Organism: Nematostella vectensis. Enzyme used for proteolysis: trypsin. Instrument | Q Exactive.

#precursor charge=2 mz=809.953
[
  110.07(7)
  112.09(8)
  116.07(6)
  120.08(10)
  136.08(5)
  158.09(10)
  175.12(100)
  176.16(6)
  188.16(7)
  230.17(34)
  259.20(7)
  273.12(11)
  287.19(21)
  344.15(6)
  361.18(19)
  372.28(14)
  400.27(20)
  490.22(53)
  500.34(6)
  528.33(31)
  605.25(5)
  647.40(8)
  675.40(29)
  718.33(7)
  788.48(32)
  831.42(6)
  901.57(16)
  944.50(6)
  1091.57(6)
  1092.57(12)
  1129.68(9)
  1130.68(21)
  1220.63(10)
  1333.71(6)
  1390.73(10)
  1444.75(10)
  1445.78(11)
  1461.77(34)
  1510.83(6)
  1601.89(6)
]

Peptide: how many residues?
Its length is 12 residues.

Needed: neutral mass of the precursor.
1617.891 Da, found by subtracting 1.00728 from the m/z and multiplying the difference by 2.

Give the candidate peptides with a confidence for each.
[TMT6plex]-GLQFLILDEADR (very high)

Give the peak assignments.
112.09 Imm-R-17, 120.08 Imm-F, 158.09 y1-17, 175.12 y1, 230.17 intact tag, 259.20 a1, 273.12 y2-17, 287.19 b1, 344.15 y3-17, 361.18 y3, 372.28 a2, 400.27 b2, 490.22 y4, 500.34 a3, 528.33 b3, 605.25 y5, 647.40 a4, 675.40 b4, 718.33 y6, 788.48 b5, 831.42 y7, 901.57 b6, 944.50 y8, 1091.57 y9, 1129.68 b8

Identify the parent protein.
RNA helicase (NEMVEDRAFT_v1g782, A7T8H9), residues 370 to 381 (other genes whose proteins hold it: 2).

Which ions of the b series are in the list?
b1, b2, b3, b4, b5, b6 and b8.